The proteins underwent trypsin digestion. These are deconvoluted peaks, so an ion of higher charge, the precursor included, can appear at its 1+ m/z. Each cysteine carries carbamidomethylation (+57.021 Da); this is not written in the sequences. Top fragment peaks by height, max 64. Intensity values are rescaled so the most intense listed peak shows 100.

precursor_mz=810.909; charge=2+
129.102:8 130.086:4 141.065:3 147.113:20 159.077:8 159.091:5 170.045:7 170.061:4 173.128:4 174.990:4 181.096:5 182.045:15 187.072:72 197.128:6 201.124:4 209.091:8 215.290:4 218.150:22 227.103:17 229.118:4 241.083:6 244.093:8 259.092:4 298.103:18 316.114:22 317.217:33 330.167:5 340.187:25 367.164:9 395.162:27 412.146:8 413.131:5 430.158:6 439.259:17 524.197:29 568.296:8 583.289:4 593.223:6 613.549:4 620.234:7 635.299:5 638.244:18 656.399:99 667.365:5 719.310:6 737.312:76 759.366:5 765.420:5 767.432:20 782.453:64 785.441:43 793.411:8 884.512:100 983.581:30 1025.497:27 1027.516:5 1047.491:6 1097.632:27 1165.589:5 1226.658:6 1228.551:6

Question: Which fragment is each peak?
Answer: 147.113 = y1 +K, 218.150 = y2 +A, 317.217 = y3 +V, 656.399 = y6 +PEI, 785.441 = y7 +E, 884.512 = y8 +V, 983.581 = y9 +V, 1097.632 = y10 +N, 1226.658 = y11 +E, 209.091 = b2 +(pyro)-QP, 395.162 = b4 +GE, 524.197 = b5 +E, 638.244 = b6 +N, 737.312 = b7 +V, 129.102 = y1-H2O, 130.086 = y1-NH3, 201.124 = y2-NH3, 767.432 = y7-H2O, 620.234 = b6-H2O, 719.310 = b7-H2O, 181.096 = a2, 367.164 = a4, 159.077 = int GE-CO, 187.072 = int GE, 227.103 = int EP, 229.118 = int VE, 241.083 = int EE-H2O, 244.093 = int EN, 259.092 = int EE, 298.103 = int GEE-H2O, 316.114 = int GEE, 340.187 = int PEI, 430.158 = int GEEN, 439.259 = int PEIV

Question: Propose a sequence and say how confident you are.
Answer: (pyro)-QPGEENVVEPEIVAK
Conf.: secure, 99%
Also possible: -

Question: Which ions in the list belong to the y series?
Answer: y1, y2, y3, y6, y7, y8, y9, y10 and y11.

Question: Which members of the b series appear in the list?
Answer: b2, b4, b5, b6 and b7.